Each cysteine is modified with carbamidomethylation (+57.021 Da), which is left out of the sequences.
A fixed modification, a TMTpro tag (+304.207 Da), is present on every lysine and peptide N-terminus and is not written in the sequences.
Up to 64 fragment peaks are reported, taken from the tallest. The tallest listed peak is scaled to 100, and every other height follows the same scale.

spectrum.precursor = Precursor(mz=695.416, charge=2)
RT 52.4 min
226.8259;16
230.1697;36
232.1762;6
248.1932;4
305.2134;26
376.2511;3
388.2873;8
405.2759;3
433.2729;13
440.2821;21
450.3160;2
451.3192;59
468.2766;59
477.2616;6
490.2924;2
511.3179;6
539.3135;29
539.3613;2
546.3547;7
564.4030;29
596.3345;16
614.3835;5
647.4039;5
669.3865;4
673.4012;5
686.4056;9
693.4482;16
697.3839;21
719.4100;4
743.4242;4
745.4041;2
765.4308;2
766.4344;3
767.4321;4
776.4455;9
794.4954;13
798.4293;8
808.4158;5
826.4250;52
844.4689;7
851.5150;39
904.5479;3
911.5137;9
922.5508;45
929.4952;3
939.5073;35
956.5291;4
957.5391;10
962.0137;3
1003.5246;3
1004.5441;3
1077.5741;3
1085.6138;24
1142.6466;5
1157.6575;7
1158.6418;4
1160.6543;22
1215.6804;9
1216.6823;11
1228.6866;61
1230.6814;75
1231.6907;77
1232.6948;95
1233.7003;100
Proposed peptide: YAGTELK (almost certain)
PTMs: only the fixed ones | Molecular formula: C51[13C]14H106N10[15N]4O18 | Theoretical neutral mass: 1388.8161 Da | Explained intensity: 43% | Bond coverage: 6 of 6 | From protein: Co-chaperonin GroES (groES, Q6MRI2) | Protein positions: 75-81 | Neutral mass: 1388.817 Da
Annotated peaks: 451.32 is y1+; 468.28 is b1+; 826.43 is b5+; 922.55 is y6+; 851.52 is y5+; 939.51 is b6+; 564.40 is y2+; 539.31 is b2+; 305.21 is tag ion; 440.28 is a1+; 697.38 is b4+; 596.33 is b3+; 693.45 is y3+; 794.50 is y4+; 686.41 is precursor-H2O++; 911.51 is a6+; 798.43 is a5+; 511.32 is a2+; 808.42 is b5-H2O+; 669.39 is a4+; 904.55 is y6-H2O+

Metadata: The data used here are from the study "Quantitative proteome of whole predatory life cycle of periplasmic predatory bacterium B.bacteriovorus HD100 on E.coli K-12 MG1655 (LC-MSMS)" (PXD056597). The sample comes from Bdellovibrio bacteriovorus HD100. Recorded for this sample: strain: HD100 and K-12 MG1655; material: cell pellet; genotype: wild type; medium: Ca/HEPES buffer. Protease used: trypsin. Source instrument: Orbitrap Fusion Lumos.